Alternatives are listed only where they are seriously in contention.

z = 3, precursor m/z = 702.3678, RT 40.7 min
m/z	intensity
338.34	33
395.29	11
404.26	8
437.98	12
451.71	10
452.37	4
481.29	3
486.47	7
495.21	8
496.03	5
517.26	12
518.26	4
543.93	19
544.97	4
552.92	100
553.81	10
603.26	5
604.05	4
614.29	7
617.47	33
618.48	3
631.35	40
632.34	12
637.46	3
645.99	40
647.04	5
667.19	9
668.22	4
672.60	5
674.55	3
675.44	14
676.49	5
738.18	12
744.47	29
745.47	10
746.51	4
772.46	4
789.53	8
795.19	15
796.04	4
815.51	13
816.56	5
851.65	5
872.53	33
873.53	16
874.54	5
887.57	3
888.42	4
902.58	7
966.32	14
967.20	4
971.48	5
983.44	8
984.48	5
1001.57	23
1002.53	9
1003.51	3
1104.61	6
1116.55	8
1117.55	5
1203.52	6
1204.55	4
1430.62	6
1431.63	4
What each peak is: 338.34: b3 2+, 395.29: b4 2+, 404.26: y3, 451.71: b5 2+, 517.26: y4, 518.26: y4 iso1, 543.93: b7-H2O 2+, 552.92: b7 2+, 617.47: b8 2+, 631.35: y5, 632.34: y5 iso1, 645.99: b9 2+, 675.44: b3, 676.49: b3 iso1, 738.18: b11 2+, 744.47: y6, 745.47: y6 iso1, 772.46: b4-NH3, 789.53: b4, 795.19: b12 2+, 815.51: y7, 816.56: y7 iso1, 851.65: b13 2+, 872.53: y8, 873.53: y8 iso1, 902.58: b5, 966.32: b15 2+, 1001.57: y9, 1002.53: y9 iso1, 1104.61: b7, 1116.55: y10, 1117.55: y10 iso1, 1203.52: y11, 1204.55: y11 iso1, 1430.62: y13, 1431.63: y13 iso1
Leading candidate: (itraq8)-RVDNLSDEGALNINDR
Confidence in the match: 0.99
Modifications: an iTRAQ 8-plex tag on the N-terminus | Theoretical neutral mass: 2104.0816 Da | Share of listed intensity explained: 80% | From protein: SEC24 homolog A, COPII coat complex component (Sec24a, D3ZZA8) | Location: 944-959 | Specificity: one end was not made by the enzyme | Order not shown by the fragments: R1-D3, N14-D15

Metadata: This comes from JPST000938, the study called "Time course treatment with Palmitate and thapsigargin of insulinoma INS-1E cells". The analysed material came from Rattus rattus. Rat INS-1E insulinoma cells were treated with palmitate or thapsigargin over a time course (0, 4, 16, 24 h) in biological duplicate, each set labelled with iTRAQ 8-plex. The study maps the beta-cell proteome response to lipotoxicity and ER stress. Proteins were proteolysed with trypsin. Instrument used: LTQ Orbitrap Velos. Fragmentation used: CID. Fragment tolerance: 0.5 m/z.